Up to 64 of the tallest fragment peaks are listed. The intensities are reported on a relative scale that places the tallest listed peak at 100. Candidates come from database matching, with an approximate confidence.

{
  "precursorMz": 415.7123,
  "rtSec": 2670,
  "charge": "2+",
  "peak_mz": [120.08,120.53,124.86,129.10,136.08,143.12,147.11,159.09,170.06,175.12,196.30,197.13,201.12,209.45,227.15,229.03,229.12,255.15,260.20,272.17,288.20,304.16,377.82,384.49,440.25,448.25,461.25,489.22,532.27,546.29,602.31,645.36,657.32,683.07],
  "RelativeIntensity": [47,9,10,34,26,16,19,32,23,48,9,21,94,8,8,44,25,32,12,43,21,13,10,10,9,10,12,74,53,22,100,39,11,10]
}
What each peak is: 175.12 y1; 201.12 a2; 229.12 b2; 255.15 y2-NH3; 272.17 y2; 489.22 y4; 602.31 y5
Peptide: DLLGC[+57.0215]PR (probable, 90%)
Chemical formula: C34H59N11O11S
Calculated monoisotopic mass: 829.4116 Da
Matched intensity: 44%
Bond coverage: 4 of 6
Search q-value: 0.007
Precursor neutral mass: 829.410 Da
Order taken from the database: D1-L2, G4-C5

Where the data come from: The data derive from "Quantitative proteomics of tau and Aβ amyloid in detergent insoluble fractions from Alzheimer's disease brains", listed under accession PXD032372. Species of origin: Homo sapiens. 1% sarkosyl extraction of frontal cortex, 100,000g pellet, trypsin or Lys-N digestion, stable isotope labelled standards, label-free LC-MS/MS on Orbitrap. Recorded for this sample: material: frontal cortex; clinical group: Alzheimer's disease. Enzyme used for proteolysis: trypsin. Peptides were fragmented with HCD and the spectra were recorded on Orbitrap Eclipse.